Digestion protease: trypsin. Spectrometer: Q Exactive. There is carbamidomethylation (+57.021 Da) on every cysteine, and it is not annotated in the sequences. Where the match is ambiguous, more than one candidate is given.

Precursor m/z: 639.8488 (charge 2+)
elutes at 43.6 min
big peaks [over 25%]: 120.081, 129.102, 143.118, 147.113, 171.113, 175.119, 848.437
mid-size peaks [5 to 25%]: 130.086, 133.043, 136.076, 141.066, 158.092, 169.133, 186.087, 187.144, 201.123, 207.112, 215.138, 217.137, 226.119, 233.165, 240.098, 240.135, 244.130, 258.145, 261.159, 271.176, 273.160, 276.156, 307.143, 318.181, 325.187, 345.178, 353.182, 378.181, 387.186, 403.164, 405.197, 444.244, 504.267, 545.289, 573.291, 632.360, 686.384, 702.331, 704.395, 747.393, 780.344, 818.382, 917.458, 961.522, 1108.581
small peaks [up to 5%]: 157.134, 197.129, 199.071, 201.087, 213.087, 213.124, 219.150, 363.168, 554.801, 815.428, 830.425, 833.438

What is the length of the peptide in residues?
It contains 11 residues.

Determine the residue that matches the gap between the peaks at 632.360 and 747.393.
Delta = 115.033; match: aspartate (D) (residue mass 115.027).

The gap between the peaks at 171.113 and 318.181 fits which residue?
Difference 147.068, in line with phenylalanine (F) (residue mass 147.068).

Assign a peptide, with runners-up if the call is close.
{"AVFLTDKVEEK": 0.99}

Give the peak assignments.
{"120.081": "imm(F)", "129.102": "y1-H2O", "130.086": "y1-NH3", "143.118": "a2", "147.113": "y1", "171.113": "b2", "187.144": "LT-CO internal", "197.129": "LT-H2O internal", "215.138": "LT internal", "233.165": "FL-CO internal", "244.130": "DK internal", "258.145": "y2-H2O", "261.159": "FL internal", "276.156": "y2", "318.181": "b3", "345.178": "TDK internal", "387.186": "y3-H2O", "405.197": "y3", "444.244": "TDKV internal", "504.267": "y4", "554.801": "y9++", "632.360": "y5", "747.393": "y6", "830.425": "y7-H2O", "848.437": "y7", "961.522": "y8", "1108.581": "y9"}

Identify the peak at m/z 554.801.
m/z 554.801 is assigned as y9++, that is, the last 9 residues (FLTDKVEEK), charge 2+.

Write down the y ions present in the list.
y1, y2, y3, y4, y5, y6, y7, y8 and y9.